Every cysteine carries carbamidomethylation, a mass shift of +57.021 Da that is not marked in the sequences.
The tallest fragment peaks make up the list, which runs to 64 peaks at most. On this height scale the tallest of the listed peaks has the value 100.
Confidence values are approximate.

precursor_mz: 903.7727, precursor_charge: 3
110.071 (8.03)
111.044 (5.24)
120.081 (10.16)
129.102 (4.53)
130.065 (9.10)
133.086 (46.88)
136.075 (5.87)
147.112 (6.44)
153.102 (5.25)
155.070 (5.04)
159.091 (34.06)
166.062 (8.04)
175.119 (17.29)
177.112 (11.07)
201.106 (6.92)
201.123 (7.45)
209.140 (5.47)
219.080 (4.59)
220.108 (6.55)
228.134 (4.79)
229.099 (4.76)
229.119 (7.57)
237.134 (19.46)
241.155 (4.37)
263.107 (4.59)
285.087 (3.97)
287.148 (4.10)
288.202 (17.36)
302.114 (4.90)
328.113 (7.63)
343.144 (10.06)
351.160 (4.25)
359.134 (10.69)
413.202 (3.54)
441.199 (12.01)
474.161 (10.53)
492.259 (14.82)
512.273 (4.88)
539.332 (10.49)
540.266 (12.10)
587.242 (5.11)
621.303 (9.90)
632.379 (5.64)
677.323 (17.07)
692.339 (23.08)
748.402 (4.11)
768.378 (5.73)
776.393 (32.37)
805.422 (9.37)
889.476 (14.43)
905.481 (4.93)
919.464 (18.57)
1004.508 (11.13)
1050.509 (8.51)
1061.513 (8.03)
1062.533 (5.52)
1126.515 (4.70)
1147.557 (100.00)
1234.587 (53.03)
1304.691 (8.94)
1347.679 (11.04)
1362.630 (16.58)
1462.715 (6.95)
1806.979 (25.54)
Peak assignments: 175.12 = y(1), 492.26 = y(4), 621.30 = y(5), 692.34 = y(6), 805.42 = y(7), 919.46 = y(8), 1050.51 = y(9), 1147.56 = y(10), 1234.59 = y(11), 1347.68 = y(12), 237.13 = b(2), 677.32 = b(6), 776.39 = b(7), 889.48 = b(8), 1004.51 = b(9), 1362.63 = b(12), 209.14 = a(2), 748.40 = a(7), 201.11 = internal-PM-CO, 201.12 = internal-IS, 219.08 = internal-SM, 228.13 = internal-NL, 229.10 = internal-PM, 229.12 = internal-DL, 302.11 = internal-WD, 328.11 = internal-PDD, 343.14 = internal-PMN, 359.13 = internal-DGW, 413.20 = internal-DISP, 441.20 = internal-PDDL, 474.16 = internal-DGWD, 540.27 = internal-PDDLV, 110.07 = imm(H), 159.09 = imm(W)
Match: VHPDDLVIDGWDISPMNLAESMVR (99%)
Theoretical neutral mass: 2708.2938 Da
Mass error: +0.9 ppm
Share of listed intensity explained: 67%
Bonds covered: 15 of 23
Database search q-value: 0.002
Precursor neutral mass: 2708.296 Da

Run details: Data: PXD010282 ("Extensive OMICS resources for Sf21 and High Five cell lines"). Species listed for the study: Spodoptera frugiperda and Trichoplusia ni. Sample details: strain: Sf21; material: cells; extract: tryptic peptides, high pH reversed-phase prefractionated; method: MaxQuant Andromeda peak list, HCD FTMS. enzyme=trypsin. The peak lists were processed by MaxQuant, which moves fragments of known charge to their 1+ m/z.